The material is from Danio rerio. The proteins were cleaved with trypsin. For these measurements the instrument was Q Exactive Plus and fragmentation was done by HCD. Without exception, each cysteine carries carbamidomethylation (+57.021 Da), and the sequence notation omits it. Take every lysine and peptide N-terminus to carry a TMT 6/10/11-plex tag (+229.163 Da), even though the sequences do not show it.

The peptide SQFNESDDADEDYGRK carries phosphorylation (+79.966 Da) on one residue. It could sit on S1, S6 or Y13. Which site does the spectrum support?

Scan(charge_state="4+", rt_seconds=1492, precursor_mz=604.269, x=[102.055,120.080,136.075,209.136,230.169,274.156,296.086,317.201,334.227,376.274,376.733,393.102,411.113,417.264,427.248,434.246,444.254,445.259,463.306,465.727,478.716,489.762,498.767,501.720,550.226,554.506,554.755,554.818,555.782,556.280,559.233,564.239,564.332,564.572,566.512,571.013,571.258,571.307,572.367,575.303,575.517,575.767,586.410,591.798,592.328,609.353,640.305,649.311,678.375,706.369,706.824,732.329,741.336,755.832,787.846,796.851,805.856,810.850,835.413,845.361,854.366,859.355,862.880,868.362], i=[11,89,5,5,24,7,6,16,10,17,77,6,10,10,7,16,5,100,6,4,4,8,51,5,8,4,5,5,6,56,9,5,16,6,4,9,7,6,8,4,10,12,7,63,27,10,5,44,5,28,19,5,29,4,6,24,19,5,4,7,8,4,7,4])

For b2 at 445.259, b3 at 592.328 and b4 at 706.369, S6 gives a match and placement on S1 gives none. It is S6, and not Y13, that fits y4²⁺ at 376.733, y7²⁺ at 556.280 and y8²⁺ at 591.798. Result: site S6, SQFNES(ph)DDADEDYGRK.

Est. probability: 99%
Fragment assignments: 102.055: Imm-E; 120.080: Imm-F; 136.075: Imm-Y; 230.169: cleaved tag; 317.201: b1; 376.274: y1; 376.733: y4²⁺; 417.264: a2; 427.248: b2-H2O; 434.246: y5²⁺; 445.259: b2; 489.762: y6-H2O²⁺; 498.767: y6²⁺; 556.280: y7²⁺; 564.332: a3; 572.367: y3-NH3; 575.303: b3-NH3; 591.798: y8²⁺; 592.328: b3; 640.305: y9-H2O²⁺; 649.311: y9²⁺; 678.375: a4; 706.369: b4; 706.824: y10²⁺; 741.336: y11-H3PO4²⁺; 805.856: y12-H3PO4²⁺; 835.413: b5; 862.880: y13-H3PO4²⁺